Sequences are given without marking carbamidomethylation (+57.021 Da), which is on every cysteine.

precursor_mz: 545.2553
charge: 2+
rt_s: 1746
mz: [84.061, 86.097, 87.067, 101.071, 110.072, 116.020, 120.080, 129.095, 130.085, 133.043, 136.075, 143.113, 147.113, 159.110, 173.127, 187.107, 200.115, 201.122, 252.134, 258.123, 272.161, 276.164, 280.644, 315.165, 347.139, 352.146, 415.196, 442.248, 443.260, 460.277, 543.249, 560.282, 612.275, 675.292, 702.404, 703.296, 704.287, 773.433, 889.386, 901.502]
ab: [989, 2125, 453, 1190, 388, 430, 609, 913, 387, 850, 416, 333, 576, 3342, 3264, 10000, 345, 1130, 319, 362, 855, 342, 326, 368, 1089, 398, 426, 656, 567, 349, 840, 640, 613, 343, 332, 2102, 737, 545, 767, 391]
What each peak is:
| m/z | ion |
|---|---|
| 86.097 | immonium L/I |
| 101.071 | immonium Q |
| 133.043 | immonium C(cam) |
| 136.075 | immonium Y |
| 173.127 | a2 |
| 187.107 | y2 |
| 201.122 | b2 |
| 252.134 | int PPG |
| 347.139 | y3 |
| 415.196 | int PPGY |
| 889.386 | y8 |
Candidate: SLPPGYQCPA
Confidence in the match: probable, 90%
Modifications: only the fixed ones | Chemical formula: C48H72N12O15S | Matched intensity: 52% | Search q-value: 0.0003 | Order taken from the database: S1-L2, P3-Q7, P9-A10

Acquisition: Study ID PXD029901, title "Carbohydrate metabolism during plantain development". The sample was taken from Musa AAB Group. Lyophilized fruit pulp; phenol extraction with ammonium acetate precipitation; 20 µg protein trypsin digested, C18 spin column cleanup; Ultimate 3000 UPLC with Q Exactive Orbitrap; label-free quantification in Progenesis with Mascot search. Sample conditions: material: fruit pulp; extract: phenol extraction, ammonium acetate precipitation, tryptic digest. The protease used was trypsin. Run on Q Exactive.